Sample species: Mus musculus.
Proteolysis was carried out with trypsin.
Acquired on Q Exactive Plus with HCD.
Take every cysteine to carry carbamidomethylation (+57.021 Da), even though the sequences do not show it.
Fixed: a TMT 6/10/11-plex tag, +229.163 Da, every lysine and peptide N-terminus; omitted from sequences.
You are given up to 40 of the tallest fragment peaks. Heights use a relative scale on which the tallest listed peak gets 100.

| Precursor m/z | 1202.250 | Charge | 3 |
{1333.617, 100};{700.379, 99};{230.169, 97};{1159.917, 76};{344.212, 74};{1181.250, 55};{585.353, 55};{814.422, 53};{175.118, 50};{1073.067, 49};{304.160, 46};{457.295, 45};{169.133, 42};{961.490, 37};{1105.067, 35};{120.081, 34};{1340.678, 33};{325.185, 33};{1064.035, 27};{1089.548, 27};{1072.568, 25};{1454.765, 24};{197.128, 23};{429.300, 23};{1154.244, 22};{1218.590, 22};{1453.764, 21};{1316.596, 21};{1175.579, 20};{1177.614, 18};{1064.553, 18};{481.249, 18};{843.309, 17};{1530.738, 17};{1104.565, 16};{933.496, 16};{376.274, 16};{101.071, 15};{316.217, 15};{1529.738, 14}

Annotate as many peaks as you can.
175.118 -> y1 +R | 304.160 -> y2 +E | 1177.614 -> y7 | 1340.678 -> y8 +Y | 1453.764 -> y9 +I | 344.212 -> b1 +N | 457.295 -> b2 +L | 585.353 -> b3 +Q | 700.379 -> b4 +D | 814.422 -> b5 +N | 961.490 -> b6 +F | 1089.548 -> b7 +Q | 1218.590 -> b8 +E | 1333.617 -> b9 +D | 1529.738 -> b11 +PV | 1316.596 -> b9-NH3 | 316.217 -> a1 | 429.300 -> a2 | 933.496 -> a6 | 169.133 -> internal-PV-CO | 197.128 -> internal-PV | 325.185 -> internal-PVQ | 101.071 -> imm Q | 120.081 -> imm F | 230.169 -> whole tag | 1454.765 -> y9 M+1 | 1530.738 -> b11 M+1

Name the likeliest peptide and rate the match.
* NLQDNFQEDPVQM(+15.99)SM(+15.99)IIYNCLKEER (99%)

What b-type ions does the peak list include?
b1, b2, b3, b4, b5, b6, b7, b8, b9 and b11.

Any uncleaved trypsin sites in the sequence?
Yes; the enzyme missed 1, after K22.